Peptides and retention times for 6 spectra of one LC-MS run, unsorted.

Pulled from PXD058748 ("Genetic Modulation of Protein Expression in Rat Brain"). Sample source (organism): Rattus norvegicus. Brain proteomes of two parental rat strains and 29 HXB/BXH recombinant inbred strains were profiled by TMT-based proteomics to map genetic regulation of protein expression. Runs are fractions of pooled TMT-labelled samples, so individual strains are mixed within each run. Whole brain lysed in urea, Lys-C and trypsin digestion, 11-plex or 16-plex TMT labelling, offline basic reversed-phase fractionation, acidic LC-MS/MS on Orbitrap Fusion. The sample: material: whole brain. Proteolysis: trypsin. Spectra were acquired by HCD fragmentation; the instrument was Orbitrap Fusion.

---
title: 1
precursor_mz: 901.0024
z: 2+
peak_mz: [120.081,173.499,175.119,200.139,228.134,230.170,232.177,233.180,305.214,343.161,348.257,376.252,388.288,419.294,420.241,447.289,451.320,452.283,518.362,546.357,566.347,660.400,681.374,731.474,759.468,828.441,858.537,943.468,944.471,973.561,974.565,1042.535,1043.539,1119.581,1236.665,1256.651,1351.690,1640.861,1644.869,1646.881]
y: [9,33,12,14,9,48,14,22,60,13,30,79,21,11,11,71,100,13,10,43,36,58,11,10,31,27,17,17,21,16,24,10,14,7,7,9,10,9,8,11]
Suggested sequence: (tmtpro)-AAVNVVDFDDK(tmtpro)
Confidence: 99%
Ion assignments:
mz,ion
120.081,imm. F
305.214,cleaved tag
348.257,a1
376.252,b1
419.294,a2
447.289,b2
451.320,y1
518.362,a3
546.357,b3
566.347,y2
660.400,b4
681.374,y3
731.474,a5
759.468,b5
828.441,y4
858.537,b6
943.468,y5
973.561,b7
1042.535,y6
Retention time: 68.8 min

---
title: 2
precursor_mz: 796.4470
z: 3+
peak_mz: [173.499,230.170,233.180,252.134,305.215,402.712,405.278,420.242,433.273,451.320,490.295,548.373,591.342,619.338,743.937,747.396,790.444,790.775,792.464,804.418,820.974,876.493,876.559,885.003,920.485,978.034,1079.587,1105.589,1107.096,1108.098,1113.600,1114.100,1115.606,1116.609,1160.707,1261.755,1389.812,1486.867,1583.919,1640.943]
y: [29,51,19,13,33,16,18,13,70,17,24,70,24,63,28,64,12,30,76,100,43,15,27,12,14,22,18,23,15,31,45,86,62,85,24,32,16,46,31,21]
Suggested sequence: (tmtpro)-QGEQGPPGATGNIATRPK(tmtpro)
Confidence: 99%
Ion assignments:
mz,ion
252.134,internal-GPP
305.215,cleaved tag
405.278,a1
433.273,b1
451.320,y1
490.295,b2
548.373,y2
591.342,a3
619.338,b3
743.937,y12^2
747.396,b4
790.444,prec-18^3
790.775,prec-17^3
792.464,y13^2
804.418,b5
820.974,y14^2
876.493,y15-17^2
876.559,y5
885.003,y15^2
920.485,b16^2
978.034,y17^2
1160.707,y8
1261.755,y9
1389.812,y11
1486.867,y12
1583.919,y13
1640.943,y14
Retention time: 26.3 min

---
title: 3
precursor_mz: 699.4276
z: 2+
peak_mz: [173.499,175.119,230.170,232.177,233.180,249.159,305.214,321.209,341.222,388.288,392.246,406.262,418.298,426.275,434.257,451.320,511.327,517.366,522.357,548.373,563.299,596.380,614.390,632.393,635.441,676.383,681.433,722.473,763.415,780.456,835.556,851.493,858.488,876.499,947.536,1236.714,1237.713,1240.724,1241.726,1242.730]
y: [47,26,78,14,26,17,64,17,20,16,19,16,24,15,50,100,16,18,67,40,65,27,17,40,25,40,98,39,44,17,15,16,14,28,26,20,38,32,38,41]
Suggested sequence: (tmtpro)-EEISLAK(tmtpro)
Confidence: 99%
Ion assignments:
mz,ion
305.214,cleaved tag
406.262,a1
434.257,b1
451.320,y1
522.357,y2
563.299,b2
635.441,y3
676.383,b3
722.473,y4
763.415,b4
835.556,y5
858.488,b5-18
876.499,b5
947.536,b6
Retention time: 49.5 min

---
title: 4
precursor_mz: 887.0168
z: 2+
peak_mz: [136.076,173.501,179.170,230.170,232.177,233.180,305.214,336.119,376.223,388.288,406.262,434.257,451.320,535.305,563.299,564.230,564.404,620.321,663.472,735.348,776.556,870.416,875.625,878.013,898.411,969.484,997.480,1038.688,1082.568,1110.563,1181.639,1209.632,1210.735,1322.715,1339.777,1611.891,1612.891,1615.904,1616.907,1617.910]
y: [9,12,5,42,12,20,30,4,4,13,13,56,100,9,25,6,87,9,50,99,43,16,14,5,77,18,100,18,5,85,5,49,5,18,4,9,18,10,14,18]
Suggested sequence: (tmtpro)-EEGDYVLVLK(tmtpro)
Confidence: 99%
Ion assignments:
mz,ion
136.076,imm. Y
305.214,cleaved tag
336.119,internal-GDY
376.223,internal-YVL
406.262,a1
434.257,b1
451.320,y1
535.305,a2
563.299,b2
564.404,y2
620.321,b3
663.472,y3
735.348,b4
776.556,y4
870.416,a5
875.625,y5
878.013,prec-18^2
898.411,b5
969.484,a6
997.480,b6
1038.688,y6
1082.568,a7
1110.563,b7
1181.639,a8
1209.632,b8
1210.735,y8
1322.715,b9
1339.777,y9
Retention time: 81.6 min

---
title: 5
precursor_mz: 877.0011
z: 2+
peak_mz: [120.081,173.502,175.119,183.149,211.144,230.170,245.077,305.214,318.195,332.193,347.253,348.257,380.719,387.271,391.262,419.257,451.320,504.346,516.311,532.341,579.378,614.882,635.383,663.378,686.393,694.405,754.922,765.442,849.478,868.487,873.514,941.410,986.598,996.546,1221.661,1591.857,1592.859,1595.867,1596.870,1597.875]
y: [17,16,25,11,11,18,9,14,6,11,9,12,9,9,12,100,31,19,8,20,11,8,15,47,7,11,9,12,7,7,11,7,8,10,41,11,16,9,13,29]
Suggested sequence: (tmtpro)-NLPYGFIQELVR
Confidence: 99%
Ion assignments:
mz,ion
120.081,imm. F
175.119,y1
183.149,internal-LP-28
211.144,internal-LP
305.214,cleaved tag
387.271,y3
391.262,a1
419.257,b1
504.346,a2
516.311,y4
532.341,b2
849.478,b5
868.487,prec-17^2
996.546,b6
1221.661,y10
Retention time: 97.6 min

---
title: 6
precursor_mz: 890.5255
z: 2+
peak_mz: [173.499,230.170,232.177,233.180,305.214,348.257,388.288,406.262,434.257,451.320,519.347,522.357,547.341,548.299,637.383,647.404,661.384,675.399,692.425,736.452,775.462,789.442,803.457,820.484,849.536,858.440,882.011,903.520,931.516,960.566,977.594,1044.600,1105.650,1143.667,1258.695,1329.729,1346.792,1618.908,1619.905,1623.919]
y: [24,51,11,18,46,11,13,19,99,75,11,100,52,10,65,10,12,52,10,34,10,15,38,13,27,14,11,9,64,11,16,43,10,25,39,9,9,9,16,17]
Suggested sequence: (tmtpro)-ELQQQLVDAK(tmtpro)
Confidence: 99%
Ion assignments:
mz,ion
305.214,cleaved tag
406.262,a1
434.257,b1
451.320,y1
519.347,a2
522.357,y2
547.341,b2
637.383,y3
647.404,a3
675.399,b3
736.452,y4
775.462,a4
803.457,b4
849.536,y5
882.011,prec-17^2
903.520,a5
931.516,b5
960.566,y6-17
977.594,y6
1044.600,b6
1105.650,y7
1143.667,b7
1258.695,b8
1329.729,b9
1346.792,y9
Retention time: 56.7 min